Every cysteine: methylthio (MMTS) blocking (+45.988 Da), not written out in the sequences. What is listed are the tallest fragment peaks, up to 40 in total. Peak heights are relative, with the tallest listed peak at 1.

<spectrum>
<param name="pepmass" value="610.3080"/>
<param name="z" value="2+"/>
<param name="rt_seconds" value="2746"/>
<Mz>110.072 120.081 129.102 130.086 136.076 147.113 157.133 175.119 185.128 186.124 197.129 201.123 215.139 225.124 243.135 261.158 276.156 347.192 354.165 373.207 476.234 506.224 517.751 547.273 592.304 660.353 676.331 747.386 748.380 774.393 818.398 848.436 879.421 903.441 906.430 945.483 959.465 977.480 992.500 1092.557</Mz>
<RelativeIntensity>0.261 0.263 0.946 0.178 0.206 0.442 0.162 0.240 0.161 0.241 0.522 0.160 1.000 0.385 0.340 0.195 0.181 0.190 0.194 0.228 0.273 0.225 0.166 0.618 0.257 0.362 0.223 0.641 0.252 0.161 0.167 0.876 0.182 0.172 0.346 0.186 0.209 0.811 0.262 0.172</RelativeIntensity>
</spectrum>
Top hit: ELETSLAEAEK, probability 0.99
Mods: none; Precursor mass error: +2.9 ppm; Bonds covered: 9 of 10; Protein's organism: Rattus norvegicus
Peak labels: 129.102 = y1-H2O, 130.086 = y1-NH3, 147.113 = y1, 157.133 = internal-LA-CO, 185.128 = internal-LA, 201.123 = internal-SL, 215.139 = a2, 225.124 = b2-H2O, 243.135 = b2, 276.156 = y2, 347.192 = y3, 354.165 = b3-H2O, 373.207 = internal-TSLA, 476.234 = y4, 547.273 = y5, 660.353 = y6, 747.386 = y7, 848.436 = y8, 959.465 = y9-H2O, 977.480 = y9

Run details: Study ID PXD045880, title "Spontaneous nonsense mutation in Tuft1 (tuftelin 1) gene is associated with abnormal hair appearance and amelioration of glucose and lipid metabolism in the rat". Species sampled: Rattus norvegicus. Conditions of this sample: strain: BXH6 recombinant inbred; material: liver; genotype: Tuft1 nonsense mutant. The peptides result from digestion with trypsin. The instrument was Orbitrap Exploris 480, and the fragmentation method was HCD.